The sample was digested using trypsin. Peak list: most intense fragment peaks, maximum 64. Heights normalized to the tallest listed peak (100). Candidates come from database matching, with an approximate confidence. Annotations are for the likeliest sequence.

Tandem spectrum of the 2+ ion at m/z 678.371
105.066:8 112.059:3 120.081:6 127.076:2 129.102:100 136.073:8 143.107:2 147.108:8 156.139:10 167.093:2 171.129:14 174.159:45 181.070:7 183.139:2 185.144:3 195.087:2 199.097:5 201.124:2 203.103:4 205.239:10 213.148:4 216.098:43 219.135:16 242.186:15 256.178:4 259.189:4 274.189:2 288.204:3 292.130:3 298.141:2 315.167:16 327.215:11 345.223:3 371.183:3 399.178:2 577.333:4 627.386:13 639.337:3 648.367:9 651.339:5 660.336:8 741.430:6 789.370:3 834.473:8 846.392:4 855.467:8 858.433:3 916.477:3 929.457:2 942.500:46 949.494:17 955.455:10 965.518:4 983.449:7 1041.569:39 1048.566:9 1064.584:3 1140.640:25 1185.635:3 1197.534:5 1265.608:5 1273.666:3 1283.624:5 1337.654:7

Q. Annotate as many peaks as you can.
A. 288.204 y2 | 627.386 y5 | 741.430 y6 | 855.467 y7 | 942.500 y8 | 1041.569 y9 | 1140.640 y10 | 216.098 b2 | 315.167 b3 | 955.455 b9 | 298.141 b3-NH3

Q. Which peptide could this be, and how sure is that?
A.
1. SQVVSNNPELIR | 99%

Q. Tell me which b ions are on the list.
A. b2, b3 and b9.

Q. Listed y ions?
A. y2, y5, y6, y7, y8, y9 and y10.

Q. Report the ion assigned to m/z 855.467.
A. The peak at m/z 855.467 belongs to y7, i.e. the last 7 residues (NNPELIR), charge 1+.